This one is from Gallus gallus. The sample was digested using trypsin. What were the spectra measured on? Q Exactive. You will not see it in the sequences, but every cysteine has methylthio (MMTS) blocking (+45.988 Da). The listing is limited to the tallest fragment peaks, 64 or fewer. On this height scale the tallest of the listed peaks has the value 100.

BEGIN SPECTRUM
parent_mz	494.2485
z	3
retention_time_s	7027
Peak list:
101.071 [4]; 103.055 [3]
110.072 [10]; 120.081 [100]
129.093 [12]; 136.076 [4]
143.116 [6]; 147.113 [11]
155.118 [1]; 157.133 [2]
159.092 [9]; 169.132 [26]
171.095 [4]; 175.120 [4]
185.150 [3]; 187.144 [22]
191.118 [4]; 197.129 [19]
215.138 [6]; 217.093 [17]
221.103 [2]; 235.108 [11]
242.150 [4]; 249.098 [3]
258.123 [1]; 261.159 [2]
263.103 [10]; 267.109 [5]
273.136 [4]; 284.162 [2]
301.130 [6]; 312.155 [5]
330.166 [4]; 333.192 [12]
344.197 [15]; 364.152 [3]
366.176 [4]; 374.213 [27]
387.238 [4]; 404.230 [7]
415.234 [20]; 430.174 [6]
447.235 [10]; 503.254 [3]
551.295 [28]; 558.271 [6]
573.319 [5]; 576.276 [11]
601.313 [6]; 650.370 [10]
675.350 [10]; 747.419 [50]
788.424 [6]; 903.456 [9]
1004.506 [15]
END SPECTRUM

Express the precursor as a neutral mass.
That works out to 1479.724 Da: (m/z − 1.00728) × 3.

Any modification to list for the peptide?
No, there is none to report.

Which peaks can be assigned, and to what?
y1 = 147.113 | y3 = 447.235 | y4 = 576.276 | y5 = 675.350 | y6 = 788.424 | y7 = 903.456 | y8 = 1004.506 | b2 = 263.103 | b3 = 364.152 | y4-18 = 558.271 | y10-17^2 = 601.313 | a2 = 235.108 | internal-DTL-18 = 312.155 | internal-DTL = 330.166 | internal-VEH = 366.176 | internal-EHY = 430.174 | imm(H) = 110.072 | imm(F) = 120.081 | imm(Y) = 136.076

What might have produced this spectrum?
  FDTLTDLVEHYK (prob. 99%)
Likely interfering peptide: AGIPVFAWK [z=2] - b3 = 242.150 | y2 = 333.192 | y3 = 404.230 | y4 = 551.295 | y5 = 650.370 | y6 = 747.419